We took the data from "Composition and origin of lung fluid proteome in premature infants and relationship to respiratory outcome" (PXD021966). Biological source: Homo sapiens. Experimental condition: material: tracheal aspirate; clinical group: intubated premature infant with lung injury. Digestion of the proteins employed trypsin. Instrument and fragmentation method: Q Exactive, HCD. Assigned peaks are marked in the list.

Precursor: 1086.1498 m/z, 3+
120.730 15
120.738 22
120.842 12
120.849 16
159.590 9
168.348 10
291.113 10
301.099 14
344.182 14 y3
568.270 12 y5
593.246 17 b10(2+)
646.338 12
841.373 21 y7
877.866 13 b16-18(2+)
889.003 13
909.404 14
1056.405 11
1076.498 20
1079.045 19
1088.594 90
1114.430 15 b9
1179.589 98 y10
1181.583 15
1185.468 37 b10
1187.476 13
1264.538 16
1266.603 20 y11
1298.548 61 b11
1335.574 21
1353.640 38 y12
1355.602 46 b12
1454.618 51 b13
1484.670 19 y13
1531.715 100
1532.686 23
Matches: {"GWDAH[+57.0215]TTC[+57.0215]QALGVC[+57.0215]GTMSSPLQC[+57.0215]IHSPDL": "25%", "GWD[+57.0215]AHTTC[+57.0215]QALGVC[+57.0215]GTMSSPLQC[+57.0215]IHSPDL": "5%"}
The site of the modification is ambiguous.